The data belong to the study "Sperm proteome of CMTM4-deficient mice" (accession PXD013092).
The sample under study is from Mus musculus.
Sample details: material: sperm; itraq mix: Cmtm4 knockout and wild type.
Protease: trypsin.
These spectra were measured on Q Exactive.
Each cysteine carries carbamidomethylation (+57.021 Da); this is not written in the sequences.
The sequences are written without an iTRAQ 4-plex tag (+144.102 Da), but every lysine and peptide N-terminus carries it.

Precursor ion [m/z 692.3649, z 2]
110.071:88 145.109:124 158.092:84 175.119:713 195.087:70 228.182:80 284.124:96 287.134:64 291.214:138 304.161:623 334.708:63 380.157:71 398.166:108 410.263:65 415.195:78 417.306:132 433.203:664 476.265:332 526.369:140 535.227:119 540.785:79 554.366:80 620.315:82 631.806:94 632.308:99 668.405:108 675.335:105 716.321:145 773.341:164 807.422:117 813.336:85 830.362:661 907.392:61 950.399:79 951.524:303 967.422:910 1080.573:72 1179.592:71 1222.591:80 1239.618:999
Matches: {"KHGGPADEER": "99%"}
Mass error: +0.5 ppm | Matched intensity: 71% | Backbone bonds with an ion: 7 of 9 | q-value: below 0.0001 | Protein: Superoxide dismutase [Cu-Zn] (Sod1, P08228) | Protein's organism: Mus musculus | Order not fixed by the main ion series: P5-D7
What each peak is:
110.07	immonium H
145.11	tag ion
158.09	y_1-NH3
175.12	y_1
195.09	HG internal
284.12	PAD internal
287.13	y_2-NH3
304.16	y_2
415.20	y_3-H2O
417.31	b_1
433.20	y_3
476.27	b_7++
526.37	a_2
540.79	b_8++
554.37	b_2
668.41	b_4
716.32	y_6
773.34	y_7
813.34	y_8-NH3
830.36	y_8
950.40	y_9-NH3
951.52	b_7
967.42	y_9
1080.57	b_8